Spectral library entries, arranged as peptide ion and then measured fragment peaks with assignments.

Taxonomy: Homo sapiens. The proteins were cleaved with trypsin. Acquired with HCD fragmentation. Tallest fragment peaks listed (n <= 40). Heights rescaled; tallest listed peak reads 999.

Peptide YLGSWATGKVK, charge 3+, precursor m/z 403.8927
119.049 (51)
129.102 (137) [y1-H2O]
130.065 (110)
130.086 (52) [y1-NH3]
136.076 (999) [immonium Y]
147.113 (90) [y1]
159.092 (415) [immonium W]
171.113 (46) [int(LG)]
186.124 (63) [int(GK)]
187.087 (53)
246.124 (52) [int(SW-CO)]
246.181 (61) [y2]
249.160 (568) [a2]
253.167 (43)
266.676 (37) [y5^2]
274.118 (45) [int(SW)]
277.155 (83) [b2]
287.172 (53) [int(TGK)]
305.184 (41)
313.130 (113) [int(GSW-H2O)]
331.141 (57) [int(GSW)]
386.236 (111)
386.723 (54) [y7-NH3^2]
395.235 (95) [y7^2]
402.235 (87)
431.297 (173) [y4]
438.750 (46) [y8^2]
457.275 (57)
458.256 (59) [y9-H2O^2]
467.261 (159) [y9^2]
493.303 (54)
507.299 (160)
523.803 (37) [y10^2]
524.308 (46) [y10^2 iso1]
532.346 (375) [y5]
542.836 (86)
556.833 (104)
585.374 (85) [y6-H2O]
603.382 (457) [y6]
789.463 (85) [y7]
How sure: firm, 99%

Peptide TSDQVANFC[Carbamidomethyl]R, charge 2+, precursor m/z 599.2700
101.071 (61) [immonium Q]
110.071 (89)
116.071 (63)
120.081 (102) [immonium F]
129.102 (70)
133.061 (51)
136.076 (116)
137.116 (68)
143.081 (65)
147.113 (59)
155.127 (65)
161.092 (192) [a2]
171.076 (66) [b2-H2O]
175.119 (138) [y1]
185.127 (96)
189.087 (201) [b2]
195.087 (118)
198.630 (84)
203.066 (57) [int(SD)]
244.092 (178) [int(DQ)]
286.102 (131) [b3-H2O]
294.155 (218)
304.113 (71) [b3]
321.139 (132)
331.123 (57) [int(SDQ)]
335.148 (74) [y2]
432.171 (122) [b4]
476.287 (63)
476.785 (158)
482.217 (107) [y3]
589.814 (76)
596.260 (254) [y4]
650.266 (58) [y5-NH3]
667.296 (999) [y5]
726.317 (74)
766.364 (522) [y6]
877.395 (122) [y7-NH3]
894.423 (206) [y7]
1009.449 (251) [y8]
1096.479 (52) [y9]
How sure: firm, 99%